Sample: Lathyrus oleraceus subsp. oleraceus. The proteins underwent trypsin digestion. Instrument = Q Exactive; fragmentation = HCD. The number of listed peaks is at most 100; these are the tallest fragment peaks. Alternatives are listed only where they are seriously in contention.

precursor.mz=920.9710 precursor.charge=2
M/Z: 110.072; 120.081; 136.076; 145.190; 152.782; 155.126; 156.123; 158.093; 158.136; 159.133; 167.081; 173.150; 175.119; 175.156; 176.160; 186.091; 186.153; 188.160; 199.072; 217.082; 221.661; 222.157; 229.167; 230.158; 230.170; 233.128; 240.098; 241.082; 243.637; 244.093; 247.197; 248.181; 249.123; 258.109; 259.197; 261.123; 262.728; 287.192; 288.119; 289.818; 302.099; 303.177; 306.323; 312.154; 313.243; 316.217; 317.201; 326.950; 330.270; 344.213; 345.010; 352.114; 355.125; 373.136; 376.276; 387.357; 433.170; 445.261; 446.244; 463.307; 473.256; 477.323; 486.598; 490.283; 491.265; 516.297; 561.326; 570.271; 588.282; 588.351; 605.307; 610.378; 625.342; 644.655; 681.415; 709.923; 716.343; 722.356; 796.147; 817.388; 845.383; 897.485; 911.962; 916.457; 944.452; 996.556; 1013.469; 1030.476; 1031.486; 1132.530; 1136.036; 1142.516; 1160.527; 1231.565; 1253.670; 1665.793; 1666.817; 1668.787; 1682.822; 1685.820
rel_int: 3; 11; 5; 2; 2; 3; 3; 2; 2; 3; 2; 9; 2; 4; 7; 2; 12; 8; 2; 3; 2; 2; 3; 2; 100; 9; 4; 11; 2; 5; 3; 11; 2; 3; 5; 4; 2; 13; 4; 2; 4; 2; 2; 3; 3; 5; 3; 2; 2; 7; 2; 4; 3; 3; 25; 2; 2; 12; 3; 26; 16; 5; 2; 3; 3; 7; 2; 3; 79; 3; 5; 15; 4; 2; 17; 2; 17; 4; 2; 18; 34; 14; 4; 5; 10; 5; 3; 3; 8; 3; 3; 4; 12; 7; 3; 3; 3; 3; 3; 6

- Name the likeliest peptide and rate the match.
  (tmt)-GGEDQEVSEAFSK(tmt)
Estimated probability: 0.99

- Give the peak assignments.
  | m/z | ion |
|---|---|
| 376.276 | y1 +K(tmt) |
| 463.307 | y2 +S |
| 610.378 | y3 +F |
| 681.415 | y4 +A |
| 897.485 | y6 +SE |
| 996.556 | y7 +V |
| 287.192 | b1 +(tmt)-G |
| 344.213 | b2 +G |
| 473.256 | b3 +E |
| 588.282 | b4 +D |
| 716.343 | b5 +Q |
| 845.383 | b6 +E |
| 944.452 | b7 +V |
| 1031.486 | b8 +S |
| 1160.527 | b9 +E |
| 1231.565 | b10 +A |
| 570.271 | b4-H2O |
| 1013.469 | b8-H2O |
| 1142.516 | b9-H2O |
| 259.197 | a1 |
| 316.217 | a2 |
| 445.261 | a3 |
| 817.388 | a6 |
| 916.457 | a7 |
| 1132.530 | a9 |
| 911.962 | precursor-H2O(2+) |
| 199.072 | internal-SE-H2O |
| 217.082 | internal-SE |
| 240.098 | internal-QE-H2O |
| 244.093 | internal-DQ |
| 258.109 | internal-QE |
| 288.119 | internal-SEA |
| 302.099 | internal-GED |
| 355.125 | internal-EDQ-H2O |
| 373.136 | internal-EDQ |
| 120.081 | F immonium |
| 230.170 | intact tag |

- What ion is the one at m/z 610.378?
  That peak, m/z 610.378, is y3: the last 3 residues (FSK), charge 1+.

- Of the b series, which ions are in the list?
  b1, b2, b3, b4, b5, b6, b7, b8, b9 and b10.